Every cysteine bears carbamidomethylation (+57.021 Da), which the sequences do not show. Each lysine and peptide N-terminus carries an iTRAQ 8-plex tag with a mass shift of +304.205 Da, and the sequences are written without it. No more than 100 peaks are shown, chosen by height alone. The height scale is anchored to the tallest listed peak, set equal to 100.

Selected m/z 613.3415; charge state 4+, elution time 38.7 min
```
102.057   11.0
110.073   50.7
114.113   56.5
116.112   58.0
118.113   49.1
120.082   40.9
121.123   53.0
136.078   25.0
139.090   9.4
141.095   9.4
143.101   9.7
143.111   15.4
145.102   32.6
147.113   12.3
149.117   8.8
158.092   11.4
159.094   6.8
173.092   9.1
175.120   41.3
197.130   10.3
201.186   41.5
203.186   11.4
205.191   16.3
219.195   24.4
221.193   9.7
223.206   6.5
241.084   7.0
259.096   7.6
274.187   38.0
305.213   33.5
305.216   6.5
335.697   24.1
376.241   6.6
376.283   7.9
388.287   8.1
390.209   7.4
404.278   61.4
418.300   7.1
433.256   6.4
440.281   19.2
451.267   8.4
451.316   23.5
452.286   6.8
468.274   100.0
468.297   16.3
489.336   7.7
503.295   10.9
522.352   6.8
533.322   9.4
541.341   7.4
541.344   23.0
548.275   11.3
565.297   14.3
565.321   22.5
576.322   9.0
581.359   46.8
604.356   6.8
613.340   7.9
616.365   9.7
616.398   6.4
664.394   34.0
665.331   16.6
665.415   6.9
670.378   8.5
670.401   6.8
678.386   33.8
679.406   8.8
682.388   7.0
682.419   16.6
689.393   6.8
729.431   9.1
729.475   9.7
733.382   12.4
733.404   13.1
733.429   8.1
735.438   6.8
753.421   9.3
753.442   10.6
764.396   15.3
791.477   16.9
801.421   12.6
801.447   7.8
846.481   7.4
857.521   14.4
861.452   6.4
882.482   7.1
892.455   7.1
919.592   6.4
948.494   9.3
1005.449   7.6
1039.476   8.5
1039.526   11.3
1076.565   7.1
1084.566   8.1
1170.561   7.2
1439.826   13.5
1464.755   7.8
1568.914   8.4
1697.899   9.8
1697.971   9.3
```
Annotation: [(175.120, "y1"), (451.267, "y3"), (565.297, "y4"), (678.386, "y5"), (791.477, "y6"), (1439.826, "y9"), (1568.914, "y10"), (1697.971, "y11"), (468.274, "b1"), (581.359, "b2"), (682.419, "b3"), (753.442, "b4"), (882.482, "b5"), (158.092, "y1-NH3"), (433.256, "y3-H2O"), (548.275, "y4-NH3"), (664.394, "b3-H2O"), (735.438, "b4-H2O"), (440.281, "a1"), (136.078, "immonium Y"), (305.213, "cleaved tag"), (114.113, "reporter"), (116.112, "reporter"), (118.113, "reporter")]
Match: YLTAEETDKIINYLR, 0.90
Chemical formula: C97[13C]14H180N26[15N]2O33; Explained intensity: 38%; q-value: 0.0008; Taxon: Felis catus; Neutral mass: 2449.337 Da

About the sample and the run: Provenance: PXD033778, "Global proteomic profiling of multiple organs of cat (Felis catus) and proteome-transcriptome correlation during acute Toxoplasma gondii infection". Sample organism: Felis catus. The digest was prepared with trypsin. Spectrometer: TripleTOF 5600.